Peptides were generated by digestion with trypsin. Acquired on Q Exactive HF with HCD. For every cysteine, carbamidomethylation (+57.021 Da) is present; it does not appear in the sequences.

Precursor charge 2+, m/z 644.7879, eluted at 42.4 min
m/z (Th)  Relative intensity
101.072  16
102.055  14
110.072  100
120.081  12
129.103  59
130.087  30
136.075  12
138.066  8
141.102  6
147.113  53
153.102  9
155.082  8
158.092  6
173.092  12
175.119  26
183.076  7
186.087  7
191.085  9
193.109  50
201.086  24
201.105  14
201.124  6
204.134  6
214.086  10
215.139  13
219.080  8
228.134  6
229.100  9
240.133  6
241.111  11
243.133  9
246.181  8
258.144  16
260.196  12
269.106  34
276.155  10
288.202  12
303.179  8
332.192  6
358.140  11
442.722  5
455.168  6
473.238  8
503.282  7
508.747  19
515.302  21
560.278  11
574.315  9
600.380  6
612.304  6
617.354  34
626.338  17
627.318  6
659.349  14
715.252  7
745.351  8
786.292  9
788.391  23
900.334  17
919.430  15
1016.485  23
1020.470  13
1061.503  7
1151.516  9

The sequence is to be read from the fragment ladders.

Precursor neutral mass is 1287.561 Da (m/z 644.7879, charge state 2+).

y series, reading in from the C-terminus, initial value water plus a proton (19.018):
y1 147.113: +128.095 = K
y2 276.155: +129.042 = E
y4 503.282: +227.127 = tentatively A + R, or L/I + N, or Q + V, order unknown
y5 574.315: +71.033 = A
y? 1020.470: +446.155 = residues not identified by this step
y? 1151.516: +131.046 = M
The gap from the last y ion to the whole peptide (MH+) is 137.05, which corresponds to H

b fragments, read from the N-terminus, starting with one proton (1.007):
b2 269.106: +268.099 = tentatively H + M, order unknown
b? 455.168: +186.062 = tentatively W, or A + D, or E + G, order unknown
b? 715.252: +260.084 = tentatively E + M, order unknown
b? 786.292: +71.040 = A
b? 900.334: +114.042 = N
What remains between the final b ion and the whole peptide (MH+, less water)? 370.22 = residues not identified by this step

Joining the ladders at b 900.334 and y 276.155: 113.09 = L/I

These singly charged ions give only part of the sequence: HM(186.062 Da)(260.084 Da)ANLEK. L = Leu or Ile.

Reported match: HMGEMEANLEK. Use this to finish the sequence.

186.062 = GE (calculated 186.064)
260.084 = ME (calculated 260.083)
Its calculated mass is 1287.559 Da, and the precursor gives 1287.561.

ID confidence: firm
Marked peaks: Imm-E (102.06); Imm-H (110.07); y(1)-H2O (129.10); y(1)-NH3 (130.09); y(1) (147.11); a(2) (241.11); y(2)-H2O (258.14); b(2) (269.11); y(2) (276.16); b(4) (455.17); y(4) (503.28); y(5) (574.32); b(6) (715.25); b(7) (786.29); b(8) (900.33); y(9) (1020.47); y(10) (1151.52)